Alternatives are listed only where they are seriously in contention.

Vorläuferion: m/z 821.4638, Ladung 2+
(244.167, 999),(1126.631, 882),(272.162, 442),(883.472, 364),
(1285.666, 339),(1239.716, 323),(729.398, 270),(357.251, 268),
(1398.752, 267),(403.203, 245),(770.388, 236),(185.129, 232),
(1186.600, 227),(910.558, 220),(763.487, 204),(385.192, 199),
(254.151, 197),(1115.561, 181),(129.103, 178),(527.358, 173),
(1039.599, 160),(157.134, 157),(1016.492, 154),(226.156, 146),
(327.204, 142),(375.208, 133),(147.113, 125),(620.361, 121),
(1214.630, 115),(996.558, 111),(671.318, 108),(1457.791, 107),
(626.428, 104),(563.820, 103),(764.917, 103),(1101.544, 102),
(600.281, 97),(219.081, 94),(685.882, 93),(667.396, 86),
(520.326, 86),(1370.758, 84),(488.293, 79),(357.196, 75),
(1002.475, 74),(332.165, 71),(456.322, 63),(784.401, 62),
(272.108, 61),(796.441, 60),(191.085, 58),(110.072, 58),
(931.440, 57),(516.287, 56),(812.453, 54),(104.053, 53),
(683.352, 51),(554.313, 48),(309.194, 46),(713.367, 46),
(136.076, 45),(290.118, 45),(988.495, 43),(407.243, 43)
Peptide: LASMISEFHVAVLPK [99%]
Mods: none
Molecular formula: C76H124N18O20S
Theoretical neutral mass: 1640.8960 Da
Precursor mass error: +10.4 ppm
Matched intensity: 80%
Backbone bonds with an ion: 14 of 14
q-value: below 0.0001
Protein's organism: Nitratidesulfovibrio vulgaris
Observed mass: 1640.913 Da
Order not fixed by the main ion series: none
Interpreted peaks: 147.113 [y1], 244.167 [y2], 357.251 [y3], 456.322 [y4], 527.358 [y5], 626.428 [y6], 763.487 [y7], 910.558 [y8], 1039.599 [y9], 1126.631 [y10], 563.820 [y10²⁺], 1239.716 [y11], 620.361 [y11²⁺], 1370.758 [y12], 685.882 [y12²⁺], 1457.791 [y13], 729.398 [y13²⁺], 764.917 [y14²⁺], 185.129 [b2], 272.162 [b3], 403.203 [b4], 516.287 [b5], 1016.492 [b9], 1115.561 [b10], 1186.600 [b11], 1285.666 [b12], 1398.752 [b13], 129.103 [y1-H2O], 226.156 [y2-H2O], 254.151 [b3-H2O], 385.192 [b4-H2O], 157.134 [a2], 375.208 [a4], 488.293 [a5], 988.495 [a9], 812.453 [precursor-H2O²⁺], 191.085 [SM-CO internal], 219.081 [SM internal], 272.108 [ASM-H2O internal], 290.118 [ASM internal], 332.165 [SMI internal], 407.243 [HVAV internal], 104.053 [M immonium], 110.072 [H immonium]

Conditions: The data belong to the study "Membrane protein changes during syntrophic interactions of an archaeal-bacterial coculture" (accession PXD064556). Species in the dataset: Nitratidesulfovibrio vulgaris str. Hildenborough and Methanococcus maripaludis S2. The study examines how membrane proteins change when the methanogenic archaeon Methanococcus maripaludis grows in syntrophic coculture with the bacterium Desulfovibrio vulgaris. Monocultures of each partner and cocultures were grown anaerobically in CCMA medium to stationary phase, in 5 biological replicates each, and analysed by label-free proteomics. The sample: material: whole cells; medium: CCMA medium, anaerobic, 37 °C; time: stationary phase. The proteins had been digested by trypsin. Tandem mass spectra were obtained on Orbitrap Exploris 480 by means of HCD fragmentation.